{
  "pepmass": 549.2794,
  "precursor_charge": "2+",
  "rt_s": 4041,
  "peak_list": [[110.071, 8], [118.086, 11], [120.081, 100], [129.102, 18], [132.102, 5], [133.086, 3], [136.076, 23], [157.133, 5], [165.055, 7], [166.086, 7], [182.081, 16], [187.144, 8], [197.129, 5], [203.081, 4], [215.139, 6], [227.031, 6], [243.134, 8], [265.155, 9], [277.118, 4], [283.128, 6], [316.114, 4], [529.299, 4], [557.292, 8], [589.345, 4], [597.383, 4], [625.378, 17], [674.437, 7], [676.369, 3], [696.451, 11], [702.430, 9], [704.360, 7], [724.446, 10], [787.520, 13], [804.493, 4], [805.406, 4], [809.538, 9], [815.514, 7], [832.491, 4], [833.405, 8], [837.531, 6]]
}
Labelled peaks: y1+ (118.086), y2+ (265.155), b5+ (557.292), b6+ (704.360), b7+ (833.405), a5+ (529.299), a6+ (676.369), a7+ (805.406), internal DEA (316.114), imm F (120.081)
Top candidate: KLDEAFEFV - 99%
Modified residues: none
Molecular formula: C52H76N10O16
Calculated monoisotopic mass: 1096.5441 Da
Precursor mass error: +0.2 ppm
Matched intensity: 39%
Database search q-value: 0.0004
Protein match: Dual specificity protein phosphatase 1 (DUSP1, P28562)
Species: Homo sapiens
Stretches of unproven order: K1-A5

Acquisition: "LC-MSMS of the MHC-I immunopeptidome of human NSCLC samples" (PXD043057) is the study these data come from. The material is from Homo sapiens. Recorded for this sample: material: lung tumor tissue; clinical group: non-small cell lung carcinoma; extract: MHC class I immunoprecipitation (W6/32), eluted peptides. These peptides were analyzed without prior protease digestion. Source instrument: orbitrap.